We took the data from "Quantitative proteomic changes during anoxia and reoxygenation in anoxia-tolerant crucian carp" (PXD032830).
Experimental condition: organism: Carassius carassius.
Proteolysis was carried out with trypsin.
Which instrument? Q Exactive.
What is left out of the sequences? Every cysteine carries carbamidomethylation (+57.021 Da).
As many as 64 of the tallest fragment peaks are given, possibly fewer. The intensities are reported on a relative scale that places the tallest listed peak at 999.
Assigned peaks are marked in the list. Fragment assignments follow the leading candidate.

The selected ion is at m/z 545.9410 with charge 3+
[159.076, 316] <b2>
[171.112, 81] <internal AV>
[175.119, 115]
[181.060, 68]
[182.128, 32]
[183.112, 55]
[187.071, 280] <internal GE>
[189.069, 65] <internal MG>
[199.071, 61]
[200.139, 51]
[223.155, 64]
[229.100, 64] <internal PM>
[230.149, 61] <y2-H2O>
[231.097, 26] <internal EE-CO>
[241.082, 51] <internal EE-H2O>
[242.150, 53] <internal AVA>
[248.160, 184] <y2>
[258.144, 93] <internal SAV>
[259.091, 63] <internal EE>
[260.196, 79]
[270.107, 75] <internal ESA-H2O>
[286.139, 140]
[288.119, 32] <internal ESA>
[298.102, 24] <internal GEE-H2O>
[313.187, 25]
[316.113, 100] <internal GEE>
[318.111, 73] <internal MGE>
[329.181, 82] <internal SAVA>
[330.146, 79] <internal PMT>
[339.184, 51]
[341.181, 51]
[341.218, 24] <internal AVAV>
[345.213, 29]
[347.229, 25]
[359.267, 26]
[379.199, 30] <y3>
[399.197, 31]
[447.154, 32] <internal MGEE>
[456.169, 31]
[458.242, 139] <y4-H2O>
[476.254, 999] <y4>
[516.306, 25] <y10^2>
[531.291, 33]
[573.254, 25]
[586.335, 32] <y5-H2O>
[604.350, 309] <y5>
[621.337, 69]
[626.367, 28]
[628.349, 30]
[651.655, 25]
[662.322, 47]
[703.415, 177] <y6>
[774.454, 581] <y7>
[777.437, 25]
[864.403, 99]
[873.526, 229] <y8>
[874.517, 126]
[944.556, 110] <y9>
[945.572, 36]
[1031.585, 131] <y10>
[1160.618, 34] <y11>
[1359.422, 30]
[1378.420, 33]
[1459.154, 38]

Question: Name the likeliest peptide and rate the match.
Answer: SAMGEESAVAVKPMTK (near certain, 99%)

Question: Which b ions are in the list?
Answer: b2.

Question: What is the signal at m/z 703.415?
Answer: The m/z 703.415 peak is y6, meaning the last 6 residues (VKPMTK), charge 1+.

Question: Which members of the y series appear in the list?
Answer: y2, y3, y4, y5, y6, y7, y8, y9, y10 and y11.

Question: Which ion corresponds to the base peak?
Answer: m/z 476.254 is labelled y4, which refers to the last 4 residues (PMTK), charge 1+.